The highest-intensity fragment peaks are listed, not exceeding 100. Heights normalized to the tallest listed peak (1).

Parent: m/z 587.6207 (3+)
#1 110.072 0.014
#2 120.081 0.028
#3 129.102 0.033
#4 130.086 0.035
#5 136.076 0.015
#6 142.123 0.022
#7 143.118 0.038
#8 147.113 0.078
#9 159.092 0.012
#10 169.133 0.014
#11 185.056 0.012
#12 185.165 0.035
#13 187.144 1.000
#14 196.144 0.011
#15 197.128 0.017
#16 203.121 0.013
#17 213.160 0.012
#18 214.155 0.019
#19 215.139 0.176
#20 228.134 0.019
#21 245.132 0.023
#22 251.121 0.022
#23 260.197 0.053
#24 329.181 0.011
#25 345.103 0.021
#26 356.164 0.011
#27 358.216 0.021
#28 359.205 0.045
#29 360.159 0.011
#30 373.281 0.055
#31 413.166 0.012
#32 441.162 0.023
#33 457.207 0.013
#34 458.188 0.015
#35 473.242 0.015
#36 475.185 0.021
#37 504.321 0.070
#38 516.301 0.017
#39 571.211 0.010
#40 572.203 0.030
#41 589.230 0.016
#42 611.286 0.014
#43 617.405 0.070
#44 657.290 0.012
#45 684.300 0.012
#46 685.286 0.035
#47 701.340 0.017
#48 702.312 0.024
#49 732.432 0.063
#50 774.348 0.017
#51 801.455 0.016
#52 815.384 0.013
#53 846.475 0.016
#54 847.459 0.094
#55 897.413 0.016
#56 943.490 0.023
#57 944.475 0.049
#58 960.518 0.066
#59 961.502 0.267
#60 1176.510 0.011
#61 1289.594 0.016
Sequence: QLMVIGMDVYHDPSR
Match confidence: 90%
Modified residues: none
Theoretical neutral mass: 1759.8386 Da
Error: +1.0 ppm
Cleavages seen: 5 of 14
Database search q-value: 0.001
Protein match: Piwi-like protein 2 (Piwil2, Q8CDG1)
Residues: 736-750
Observed mass: 1759.840 Da
Explained peaks:
359.205 y(3)
611.286 y(5)
774.348 y(6)
1176.510 y(10)
1289.594 y(11)
457.207 y(4)-NH3
356.164 b(3)-NH3
214.155 a(2)
110.072 imm. H
136.076 imm. Y

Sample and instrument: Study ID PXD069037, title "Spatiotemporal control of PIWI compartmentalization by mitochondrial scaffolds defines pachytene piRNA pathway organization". Sample from Mus musculus. Experimental condition: material: testis; genotype: wild type; time: adult; extract: immunoprecipitate. Protease for the digest: trypsin. Instrument of acquisition: Q Exactive. The peak lists were processed by MaxQuant, which moves fragments of known charge to their 1+ m/z.